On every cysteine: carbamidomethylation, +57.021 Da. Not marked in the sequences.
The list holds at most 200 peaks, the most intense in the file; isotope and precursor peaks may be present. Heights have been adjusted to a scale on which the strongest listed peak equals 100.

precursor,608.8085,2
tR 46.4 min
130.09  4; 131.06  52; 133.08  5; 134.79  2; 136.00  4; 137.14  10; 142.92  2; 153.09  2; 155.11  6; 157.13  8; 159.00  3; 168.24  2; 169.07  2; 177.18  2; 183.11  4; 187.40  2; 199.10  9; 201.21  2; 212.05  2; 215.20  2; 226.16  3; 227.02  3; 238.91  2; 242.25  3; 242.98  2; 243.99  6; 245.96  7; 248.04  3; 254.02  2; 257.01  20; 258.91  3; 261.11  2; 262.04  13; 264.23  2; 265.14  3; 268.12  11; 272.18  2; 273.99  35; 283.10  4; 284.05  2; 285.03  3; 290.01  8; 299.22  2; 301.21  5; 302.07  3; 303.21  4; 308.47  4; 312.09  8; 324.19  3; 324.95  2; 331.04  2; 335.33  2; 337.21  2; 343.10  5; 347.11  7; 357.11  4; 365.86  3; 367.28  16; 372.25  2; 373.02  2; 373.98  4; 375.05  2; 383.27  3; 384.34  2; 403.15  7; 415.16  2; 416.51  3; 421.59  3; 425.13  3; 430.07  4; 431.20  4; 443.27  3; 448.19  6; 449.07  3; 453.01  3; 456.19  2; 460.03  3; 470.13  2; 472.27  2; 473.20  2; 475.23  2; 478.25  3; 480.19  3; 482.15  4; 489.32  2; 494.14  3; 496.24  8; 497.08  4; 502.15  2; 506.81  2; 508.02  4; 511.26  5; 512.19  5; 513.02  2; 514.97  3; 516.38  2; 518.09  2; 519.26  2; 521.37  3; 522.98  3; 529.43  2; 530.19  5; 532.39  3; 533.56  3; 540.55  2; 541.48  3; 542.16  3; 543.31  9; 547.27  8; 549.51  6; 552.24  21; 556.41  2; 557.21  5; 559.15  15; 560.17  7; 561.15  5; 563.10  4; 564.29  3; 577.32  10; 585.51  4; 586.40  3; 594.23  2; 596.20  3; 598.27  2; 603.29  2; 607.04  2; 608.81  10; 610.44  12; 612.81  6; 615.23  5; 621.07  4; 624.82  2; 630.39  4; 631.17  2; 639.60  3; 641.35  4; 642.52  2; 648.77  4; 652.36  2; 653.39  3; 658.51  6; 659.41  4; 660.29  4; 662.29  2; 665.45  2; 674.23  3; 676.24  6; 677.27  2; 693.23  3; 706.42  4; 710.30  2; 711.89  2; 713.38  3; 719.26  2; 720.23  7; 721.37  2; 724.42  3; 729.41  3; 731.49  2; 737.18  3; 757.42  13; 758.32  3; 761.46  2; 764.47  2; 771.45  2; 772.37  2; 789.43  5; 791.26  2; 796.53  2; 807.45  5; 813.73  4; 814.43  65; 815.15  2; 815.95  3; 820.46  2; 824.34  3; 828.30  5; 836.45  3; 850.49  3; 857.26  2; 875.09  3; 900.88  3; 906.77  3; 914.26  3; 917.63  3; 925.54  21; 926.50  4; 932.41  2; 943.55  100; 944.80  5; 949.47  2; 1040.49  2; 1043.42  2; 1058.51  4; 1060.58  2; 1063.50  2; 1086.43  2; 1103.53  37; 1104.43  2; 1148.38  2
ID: LCEGFNEVLK[Label:13C(6)15N(2)]
How sure: almost certain
Mods: a heavy SILAC label on K10; Monoisotopic mass: 1215.6049 Da; Explained intensity: 35%; Protein match: Coiled-coil-helix-coiled-coil-helix domain-containing protein 2 (CHCHD2, Q9Y6H1); Position in protein: 133-142; Protein's organism: Homo sapiens; Precursor neutral mass: 1215.602 Da
Marked peaks: 137.14 -> y1-H2O | 155.11 -> y1 | 268.12 -> y2 | 273.99 -> b2 | 367.28 -> y3 | 403.15 -> b3 | 478.25 -> y4-H2O | 496.24 -> y4 | 497.08 -> y4 M+1 | 543.31 -> y9-H2O^2+ | 552.24 -> y9^2+ | 757.42 -> y6 | 758.32 -> y6 M+1 | 814.43 -> y7 | 925.54 -> y8-H2O | 943.55 -> y8 | 949.47 -> b8 | 1103.53 -> y9 | 1104.43 -> y9 M+1

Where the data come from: Sample species: Homo sapiens. Sample details: strain: HEK293 Flp-In T-REx; material: whole cell lysate; medium: SILAC DMEM high glucose with 10% dialyzed FBS; time: 72 h after siRNA transfection; silac mix: TRABD siRNA versus non-targeting siRNA. Digest: trypsin. Spectra were recorded on Orbitrap Ascend using HCD fragmentation. Fragment m/z values are accurate only to about 0.5.